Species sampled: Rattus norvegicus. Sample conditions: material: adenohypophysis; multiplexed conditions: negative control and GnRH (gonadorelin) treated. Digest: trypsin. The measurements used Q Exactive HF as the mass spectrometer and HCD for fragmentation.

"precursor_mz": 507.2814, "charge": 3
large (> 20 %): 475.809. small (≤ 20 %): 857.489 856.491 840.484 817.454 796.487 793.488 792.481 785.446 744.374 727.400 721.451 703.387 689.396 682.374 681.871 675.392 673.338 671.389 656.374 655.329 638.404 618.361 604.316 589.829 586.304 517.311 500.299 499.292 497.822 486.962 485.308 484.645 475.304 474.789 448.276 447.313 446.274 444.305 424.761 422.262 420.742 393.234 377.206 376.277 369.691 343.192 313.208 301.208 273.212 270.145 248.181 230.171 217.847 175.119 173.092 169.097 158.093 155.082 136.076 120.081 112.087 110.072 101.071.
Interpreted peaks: 101.071 immonium Q; 112.087 immonium R-NH3; 158.093 y1-NH3; 175.119 y1; 230.171 whole tag; 446.274 y4; 517.311 y5; 586.304 b4-H2O; 604.316 b4; 618.361 y6; 671.389 y7-H2O; 675.392 a5; 689.396 y7; 703.387 b5; 817.454 y8
Sequence: [TMT6plex]-ETGSVQATAATVR (almost certain)
PTMs: a TMT 6/10/11-plex tag on the N-terminus | Theoretical neutral mass: 1518.8205 Da | Precursor mass error: +1.2 ppm | Intensity explained: 23% | Source protein: Trophinin (AABR07037520.1, M0R5Z6) | Precursor neutral mass: 1518.822 Da